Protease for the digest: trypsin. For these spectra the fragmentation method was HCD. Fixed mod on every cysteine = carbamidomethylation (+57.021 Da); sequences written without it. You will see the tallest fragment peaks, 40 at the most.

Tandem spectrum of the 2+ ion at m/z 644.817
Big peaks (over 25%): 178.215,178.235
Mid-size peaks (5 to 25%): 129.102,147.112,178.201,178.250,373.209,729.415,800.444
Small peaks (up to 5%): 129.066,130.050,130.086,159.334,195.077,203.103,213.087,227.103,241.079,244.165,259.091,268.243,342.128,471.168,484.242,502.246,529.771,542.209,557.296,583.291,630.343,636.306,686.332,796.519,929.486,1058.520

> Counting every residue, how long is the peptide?
11 residues in total.

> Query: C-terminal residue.
The residue is lysine (K).

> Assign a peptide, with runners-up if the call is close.
- ETEEAVKEPEK (0.99)

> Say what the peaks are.
147.112  y1
373.209  y3
502.246  y4
630.343  y5
729.415  y6
800.444  y7
929.486  y8
1058.520  y9
529.771  y9^2
129.102  y1-18
130.086  y1-17
484.242  y4-18
213.087  b2-18
342.128  b3-18
471.168  b4-18
542.209  b5-18
203.103  a2
636.306  precursor-17^2

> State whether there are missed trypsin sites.
Count: 1. Location: after K7.

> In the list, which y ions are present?
y1, y3, y4, y5, y6, y7, y8 and y9.